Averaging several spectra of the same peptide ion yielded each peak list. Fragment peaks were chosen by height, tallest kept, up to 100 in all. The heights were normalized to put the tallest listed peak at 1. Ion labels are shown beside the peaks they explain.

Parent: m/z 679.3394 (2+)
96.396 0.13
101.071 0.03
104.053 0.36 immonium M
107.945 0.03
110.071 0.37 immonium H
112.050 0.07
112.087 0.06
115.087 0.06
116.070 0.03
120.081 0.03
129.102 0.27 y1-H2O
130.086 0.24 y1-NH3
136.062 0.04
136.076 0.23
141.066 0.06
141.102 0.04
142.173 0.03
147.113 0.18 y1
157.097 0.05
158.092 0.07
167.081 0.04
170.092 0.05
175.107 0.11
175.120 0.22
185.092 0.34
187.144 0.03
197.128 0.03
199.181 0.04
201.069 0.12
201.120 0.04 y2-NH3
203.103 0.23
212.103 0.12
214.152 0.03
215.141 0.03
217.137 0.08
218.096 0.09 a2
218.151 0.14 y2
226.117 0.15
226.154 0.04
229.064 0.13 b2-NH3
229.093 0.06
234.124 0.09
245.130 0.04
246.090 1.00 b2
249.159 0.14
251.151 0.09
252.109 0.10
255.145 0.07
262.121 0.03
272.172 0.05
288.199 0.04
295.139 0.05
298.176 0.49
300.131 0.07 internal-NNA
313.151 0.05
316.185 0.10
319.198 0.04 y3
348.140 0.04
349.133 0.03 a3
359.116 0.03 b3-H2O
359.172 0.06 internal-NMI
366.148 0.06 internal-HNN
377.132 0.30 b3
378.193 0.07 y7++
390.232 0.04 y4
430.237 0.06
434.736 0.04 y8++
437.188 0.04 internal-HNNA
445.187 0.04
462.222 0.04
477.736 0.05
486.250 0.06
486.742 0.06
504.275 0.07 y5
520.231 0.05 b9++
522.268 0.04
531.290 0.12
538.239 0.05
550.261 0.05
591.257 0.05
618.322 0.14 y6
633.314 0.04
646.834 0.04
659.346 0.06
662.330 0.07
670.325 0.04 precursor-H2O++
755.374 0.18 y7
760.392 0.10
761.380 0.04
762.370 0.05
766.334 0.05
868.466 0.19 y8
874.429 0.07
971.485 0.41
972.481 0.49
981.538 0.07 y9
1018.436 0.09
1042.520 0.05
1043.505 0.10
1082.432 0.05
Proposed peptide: MNMILHNNATAK (confidence 99%)
Mods: none
Formula: C56H96N18O17S2
Theoretical neutral mass: 1356.6642 Da
Bonds covered: 10 of 11
Residues the ladder does not order: M1-N2

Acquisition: Source organism: Escherichia coli. Spectra were acquired by HCD fragmentation.